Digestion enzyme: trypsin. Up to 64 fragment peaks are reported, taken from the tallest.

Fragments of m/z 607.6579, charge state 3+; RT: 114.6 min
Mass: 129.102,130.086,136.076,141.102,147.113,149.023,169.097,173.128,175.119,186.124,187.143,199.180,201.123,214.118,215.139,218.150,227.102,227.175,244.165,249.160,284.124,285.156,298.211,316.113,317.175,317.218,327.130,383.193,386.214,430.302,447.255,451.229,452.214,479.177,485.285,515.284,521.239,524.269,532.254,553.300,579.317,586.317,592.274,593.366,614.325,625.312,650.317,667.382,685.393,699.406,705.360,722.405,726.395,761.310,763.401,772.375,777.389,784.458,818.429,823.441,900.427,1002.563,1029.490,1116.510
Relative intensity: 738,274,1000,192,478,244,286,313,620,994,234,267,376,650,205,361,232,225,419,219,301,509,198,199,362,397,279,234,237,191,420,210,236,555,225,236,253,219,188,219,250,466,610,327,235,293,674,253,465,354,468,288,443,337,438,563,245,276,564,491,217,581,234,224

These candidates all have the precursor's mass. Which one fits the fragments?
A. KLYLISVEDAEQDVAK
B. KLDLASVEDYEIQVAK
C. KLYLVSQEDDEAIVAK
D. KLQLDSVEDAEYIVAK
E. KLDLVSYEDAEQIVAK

Final answer: D, KLQLDSVEDAEYIVAK. The matched b and y ions number 3 for A, 3 for B, 4 for C, 8 for D and 4 for E.

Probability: 0.99
Peak identities:
m/z 129.102: y1-18
m/z 130.086: y1-17
m/z 136.076: Imm-Y
m/z 147.113: y1
m/z 201.123: y2-17
m/z 218.150: y2
m/z 316.113: EDA internal
m/z 317.218: y3
m/z 430.302: y4
m/z 479.177: DAEY internal
m/z 593.366: y5
m/z 667.382: b6-18
m/z 685.393: b6
m/z 722.405: y6
m/z 784.458: b7